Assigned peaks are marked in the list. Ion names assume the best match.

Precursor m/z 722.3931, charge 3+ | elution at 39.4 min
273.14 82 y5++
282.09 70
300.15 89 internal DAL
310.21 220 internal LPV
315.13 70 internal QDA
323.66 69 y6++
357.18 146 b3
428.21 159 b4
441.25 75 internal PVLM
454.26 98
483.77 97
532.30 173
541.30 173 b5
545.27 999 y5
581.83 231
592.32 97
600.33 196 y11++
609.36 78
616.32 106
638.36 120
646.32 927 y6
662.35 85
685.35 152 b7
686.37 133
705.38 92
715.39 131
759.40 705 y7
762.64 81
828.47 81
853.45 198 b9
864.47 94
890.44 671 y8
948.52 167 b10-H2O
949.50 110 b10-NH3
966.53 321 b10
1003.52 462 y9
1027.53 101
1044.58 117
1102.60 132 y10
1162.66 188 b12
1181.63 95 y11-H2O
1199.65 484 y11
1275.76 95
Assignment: LQDALGSPALPVLMLTPSADR
ID confidence: 0.99
Close rivals: -
Mods: none | Calculated mass: 2164.1562 Da | Explained intensity: 77% | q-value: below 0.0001 | Source protein: histidine kinase (MXAN_5715, Q1D0H0) | Taxon: Myxococcus xanthus | Measured neutral mass: 2164.157 Da | Order taken from the database: L1-D3, G6-S7, P8-A9, P17-R21

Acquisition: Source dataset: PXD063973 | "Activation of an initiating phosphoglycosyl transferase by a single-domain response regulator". Material from Myxococcus xanthus DK 1622 was analysed. The sample: strain: DK1622 background; material: cells. Digest: trypsin. These are HCD spectra acquired on Orbitrap Exploris 480.